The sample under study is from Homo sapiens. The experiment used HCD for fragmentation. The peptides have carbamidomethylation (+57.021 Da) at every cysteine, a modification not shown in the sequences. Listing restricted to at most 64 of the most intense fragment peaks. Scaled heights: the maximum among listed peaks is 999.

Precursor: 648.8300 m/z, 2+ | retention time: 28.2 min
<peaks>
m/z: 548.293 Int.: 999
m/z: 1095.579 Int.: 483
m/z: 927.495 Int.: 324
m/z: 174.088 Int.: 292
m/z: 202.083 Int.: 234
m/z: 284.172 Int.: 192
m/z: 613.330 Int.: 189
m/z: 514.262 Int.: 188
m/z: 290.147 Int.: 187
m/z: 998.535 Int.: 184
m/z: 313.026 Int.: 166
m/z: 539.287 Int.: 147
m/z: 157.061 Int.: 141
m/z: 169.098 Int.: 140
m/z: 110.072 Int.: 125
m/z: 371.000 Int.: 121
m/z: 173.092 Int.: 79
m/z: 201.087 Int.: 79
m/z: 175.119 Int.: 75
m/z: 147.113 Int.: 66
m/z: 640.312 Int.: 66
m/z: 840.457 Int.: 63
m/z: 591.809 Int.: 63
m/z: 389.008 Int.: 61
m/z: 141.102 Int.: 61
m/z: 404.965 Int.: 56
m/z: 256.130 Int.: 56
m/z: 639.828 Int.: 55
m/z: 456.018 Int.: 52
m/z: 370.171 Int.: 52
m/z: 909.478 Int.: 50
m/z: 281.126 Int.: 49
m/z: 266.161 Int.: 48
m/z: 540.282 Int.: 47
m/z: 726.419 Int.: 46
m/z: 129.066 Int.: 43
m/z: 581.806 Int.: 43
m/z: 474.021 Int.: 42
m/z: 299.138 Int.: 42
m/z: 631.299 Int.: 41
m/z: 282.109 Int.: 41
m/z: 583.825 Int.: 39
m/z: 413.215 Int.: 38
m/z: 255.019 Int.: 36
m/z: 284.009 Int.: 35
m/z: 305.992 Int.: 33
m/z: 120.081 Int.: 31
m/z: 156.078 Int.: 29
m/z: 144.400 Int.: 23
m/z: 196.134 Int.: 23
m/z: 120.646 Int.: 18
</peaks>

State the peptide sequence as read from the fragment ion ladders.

The precursor, m/z 648.8300 with charge state 2+, has neutral mass 1295.645 Da.

y ladder, read from the C-terminal end, beginning with water plus a proton (19.018):
y1 147.113: +128.095 = K
y2 284.172: +137.059 = H
y3 413.215: +129.043 = E
y4 514.262: +101.047 = T
y5 613.330: +99.068 = V
y6 726.419: +113.089 = L/I
y7 840.457: +114.038 = N
y8 927.495: +87.038 = S
y9 998.535: +71.040 = A
y10 1095.579: +97.044 = P
Spacing between the final y ion and MH+: 201.07 = a gap that could be N + S

The b series is read from the N-terminus and starts from a proton (1.007):
b2 202.083: +201.076 = a gap that could be N + S
b3 299.138: +97.055 = P
b4 370.171: +71.033 = A

Partial sequence: [201.076 Da]PASNLVTEHK. Each L may be isoleucine.

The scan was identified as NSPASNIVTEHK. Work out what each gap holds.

NS accounts for the 201.076 gap (calc. 201.075).
Whole peptide: calculated 1295.647 Da, measured 1295.645.

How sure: 0.99
Peak assignments:
- y1 +K, 147.113
- y2 +H, 284.172
- y3 +E, 413.215
- y4 +T, 514.262
- y5 +V, 613.330
- y6 +I, 726.419
- y7 +N, 840.457
- y8 +S, 927.495
- y9 +A, 998.535
- y10 +P, 1095.579
- y10++, 548.293
- y11++ +S, 591.809
- b2 +NS, 202.083
- b3 +P, 299.138
- b4 +A, 370.171
- y2-H2O, 266.161
- y8-H2O, 909.478
- y10-H2O++, 539.287
- b3-H2O, 281.126
- b3-NH3, 282.109
- a2, 174.088
- precursor-H2O++, 639.828
- precursor-NH3++, 640.312
- internal PA-CO, 141.102
- internal PA, 169.098
- internal SPA, 256.130
- Imm-H, 110.072